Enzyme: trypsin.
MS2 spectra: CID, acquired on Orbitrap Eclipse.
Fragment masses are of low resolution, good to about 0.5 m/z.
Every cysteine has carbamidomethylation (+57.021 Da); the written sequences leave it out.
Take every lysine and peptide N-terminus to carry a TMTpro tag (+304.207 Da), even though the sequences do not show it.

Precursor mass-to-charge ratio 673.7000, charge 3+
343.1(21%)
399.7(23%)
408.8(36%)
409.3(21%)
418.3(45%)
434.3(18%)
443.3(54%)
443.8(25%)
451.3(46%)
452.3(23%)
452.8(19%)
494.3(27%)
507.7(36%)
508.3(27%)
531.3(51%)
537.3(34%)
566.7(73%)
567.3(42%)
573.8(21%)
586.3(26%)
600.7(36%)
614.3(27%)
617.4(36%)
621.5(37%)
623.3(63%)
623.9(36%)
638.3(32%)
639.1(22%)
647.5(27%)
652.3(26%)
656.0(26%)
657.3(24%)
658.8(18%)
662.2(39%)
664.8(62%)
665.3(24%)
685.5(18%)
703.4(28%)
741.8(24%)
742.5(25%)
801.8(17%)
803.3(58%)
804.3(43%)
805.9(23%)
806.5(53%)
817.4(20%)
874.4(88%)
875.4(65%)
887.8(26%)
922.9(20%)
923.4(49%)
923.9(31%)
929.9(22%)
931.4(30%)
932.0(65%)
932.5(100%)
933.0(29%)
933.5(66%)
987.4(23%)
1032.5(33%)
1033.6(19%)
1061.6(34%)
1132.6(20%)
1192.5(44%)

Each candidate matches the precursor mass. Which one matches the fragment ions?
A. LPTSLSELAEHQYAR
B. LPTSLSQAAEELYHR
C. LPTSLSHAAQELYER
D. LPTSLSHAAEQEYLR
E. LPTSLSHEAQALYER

Answer: A
Per candidate, the matched b and y ions number 15 for A, 6 for B, 6 for C, 7 for D and 5 for E.

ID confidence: 99%
Explained peaks: 874.4: y7 | 803.3: y6 | 923.4: b14²⁺ | 418.3: b1 | 537.3: y4 | 1032.5: b7 | 703.4: b4 | 494.3: y8²⁺ | 887.8: b13²⁺ | 741.8: b11²⁺ | 657.3: y5-NH3 | 987.4: y8 | 805.9: b12²⁺ | 573.8: b8²⁺ | 409.3: y3 | 1033.6: b7 13C | 658.8: y11²⁺ | 801.8: y14²⁺